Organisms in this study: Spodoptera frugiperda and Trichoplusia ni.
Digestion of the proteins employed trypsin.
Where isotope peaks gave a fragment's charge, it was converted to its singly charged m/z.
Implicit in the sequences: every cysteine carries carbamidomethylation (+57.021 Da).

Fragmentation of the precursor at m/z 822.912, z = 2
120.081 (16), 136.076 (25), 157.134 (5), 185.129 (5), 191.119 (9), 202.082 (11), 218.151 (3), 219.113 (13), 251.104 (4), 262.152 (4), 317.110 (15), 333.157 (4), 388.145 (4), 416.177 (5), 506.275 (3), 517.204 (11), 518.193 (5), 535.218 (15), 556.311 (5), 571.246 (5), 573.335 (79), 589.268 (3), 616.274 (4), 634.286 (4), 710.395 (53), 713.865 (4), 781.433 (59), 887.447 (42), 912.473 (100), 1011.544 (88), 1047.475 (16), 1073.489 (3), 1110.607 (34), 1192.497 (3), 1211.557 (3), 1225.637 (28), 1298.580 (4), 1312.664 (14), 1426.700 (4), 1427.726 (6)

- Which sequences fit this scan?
  FANSDVVMAHPTISR (99%)

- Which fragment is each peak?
  262.15 → y2
573.34 → y5
710.40 → y6
781.43 → y7
912.47 → y8
1011.54 → y9
506.28 → y9++
1110.61 → y10
1225.64 → y11
1312.66 → y12
1426.70 → y13
713.87 → y13++
219.11 → b2
333.16 → b3
535.22 → b5
634.29 → b6
556.31 → y5-NH3
517.20 → b5-H2O
518.19 → b5-NH3
616.27 → b6-H2O
191.12 → a2
202.08 → int(NS)
317.11 → int(NSD)
388.15 → int(ANSD)
416.18 → int(NSDV)
120.08 → F immonium

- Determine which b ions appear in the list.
  b2, b3, b5 and b6.

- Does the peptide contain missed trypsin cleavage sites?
  There are none.

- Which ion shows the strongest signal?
  The peak at m/z 912.473 is the ion y8, which here means the last 8 residues (MAHPTISR), charge 1+.

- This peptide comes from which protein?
  Kanadaptin (LOC113502459, A0A7E5WHJ3, Trichoplusia ni), residues 118 to 132.